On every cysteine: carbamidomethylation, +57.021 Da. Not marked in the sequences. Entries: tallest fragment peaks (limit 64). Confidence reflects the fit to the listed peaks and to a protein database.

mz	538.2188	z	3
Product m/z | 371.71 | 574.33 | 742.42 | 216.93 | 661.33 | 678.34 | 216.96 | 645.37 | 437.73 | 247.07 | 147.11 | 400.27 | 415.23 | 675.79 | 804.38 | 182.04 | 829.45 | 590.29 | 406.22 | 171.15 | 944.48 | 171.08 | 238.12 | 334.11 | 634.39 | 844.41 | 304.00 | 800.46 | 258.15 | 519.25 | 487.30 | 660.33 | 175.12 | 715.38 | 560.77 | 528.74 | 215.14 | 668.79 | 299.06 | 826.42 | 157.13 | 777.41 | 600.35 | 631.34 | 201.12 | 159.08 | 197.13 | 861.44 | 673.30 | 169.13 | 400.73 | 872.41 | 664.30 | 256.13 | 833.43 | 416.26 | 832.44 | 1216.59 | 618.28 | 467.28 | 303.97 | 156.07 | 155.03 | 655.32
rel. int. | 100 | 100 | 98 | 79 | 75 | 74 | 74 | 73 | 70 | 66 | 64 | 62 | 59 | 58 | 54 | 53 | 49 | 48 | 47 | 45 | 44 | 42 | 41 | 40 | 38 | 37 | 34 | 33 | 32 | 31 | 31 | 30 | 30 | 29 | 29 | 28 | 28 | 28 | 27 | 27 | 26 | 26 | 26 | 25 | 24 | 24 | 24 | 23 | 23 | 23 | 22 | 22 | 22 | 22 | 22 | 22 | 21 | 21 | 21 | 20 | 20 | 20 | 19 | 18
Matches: {"DM[+15.9949]DDFEEDAEPRK": "90%"}
Modified residues: oxidation on M2 | Calculated monoisotopic mass: 1611.6359 Da | Mass error: -0.8 ppm | Bond coverage: 8 of 12 | Protein's organism: Bos taurus | Measured neutral mass: 1611.635 Da | Order taken from the database: D1-M2, F5-E6, A9-E10, P11-R12
Annotated peaks:
y1+: 147.11
y3+: 400.27
y9++: 560.77
y5+: 600.35
y10++: 618.28
y11++: 675.79
y6+: 715.38
y7-H2O+: 826.42
y7+: 844.41

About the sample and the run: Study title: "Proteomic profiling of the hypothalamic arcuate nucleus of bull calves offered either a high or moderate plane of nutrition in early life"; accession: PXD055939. The sample comes from Bos taurus. Experimental condition: material: hypothalamic arcuate nucleus. For digestion, trypsin was used. Instrument = Q Exactive HF; fragmentation = HCD.